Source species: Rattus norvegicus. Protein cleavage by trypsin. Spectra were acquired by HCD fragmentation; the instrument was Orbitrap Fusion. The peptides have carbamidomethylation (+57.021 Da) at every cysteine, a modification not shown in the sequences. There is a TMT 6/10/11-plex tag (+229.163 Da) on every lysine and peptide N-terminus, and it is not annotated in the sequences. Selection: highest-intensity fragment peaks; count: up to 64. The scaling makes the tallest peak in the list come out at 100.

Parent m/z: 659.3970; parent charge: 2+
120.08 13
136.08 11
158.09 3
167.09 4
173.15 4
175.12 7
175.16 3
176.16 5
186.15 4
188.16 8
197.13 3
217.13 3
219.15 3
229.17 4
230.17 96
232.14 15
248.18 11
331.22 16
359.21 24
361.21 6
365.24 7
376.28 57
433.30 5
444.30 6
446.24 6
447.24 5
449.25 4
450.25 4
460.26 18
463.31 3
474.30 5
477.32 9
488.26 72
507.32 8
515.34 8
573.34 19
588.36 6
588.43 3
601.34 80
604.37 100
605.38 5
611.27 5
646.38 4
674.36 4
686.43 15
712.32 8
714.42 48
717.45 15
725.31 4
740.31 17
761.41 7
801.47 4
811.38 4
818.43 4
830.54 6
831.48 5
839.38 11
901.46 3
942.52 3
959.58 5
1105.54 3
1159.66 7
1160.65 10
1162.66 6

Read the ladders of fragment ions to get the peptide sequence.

With m/z 659.3970 and charge 2+, the precursor has a neutral mass of 1316.779 Da.

From the C-terminus, the y series, with water plus one proton (19.018) as its origin:
y1 376.28: +357.26 = K(+229.16)
y2 507.32: +131.04 = M
y3 604.37: +97.05 = P
y4 717.45: +113.08 = L/I
y5 830.54: +113.09 = L/I
y6 959.58: +129.04 = E
Remainder from the last y ion to MH+: 358.21 = E with the terminal +229.16

b-ion ladder, read starting at the N-terminus, from a single proton (1.007):
b1 359.21: +358.20 = E with the terminal +229.16
b2 488.26: +129.05 = E
b3 601.34: +113.08 = L/I
b4 714.42: +113.08 = L/I
b6 942.52: +228.10 = possibly D + L/I, or E + V, or M + P, or N + N
Mass difference, last b ion to MH+ minus H2O: 357.26 = K(+229.16)

The sequence assigned to this spectrum is EELLPMK, and its computed mass is 1316.778 Da. The ladders do not distinguish L from I.

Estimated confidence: near certain, 99%
Fragment assignments: 604.37 -> y3, 230.17 -> whole tag, 601.34 -> b3, 488.26 -> b2, 376.28 -> y1, 714.42 -> b4, 359.21 -> b1, 573.34 -> a3, 460.26 -> a2, 331.22 -> a1, 686.43 -> a4, 717.45 -> y4, 507.32 -> y2, 830.54 -> y5, 959.58 -> y6, 942.52 -> b6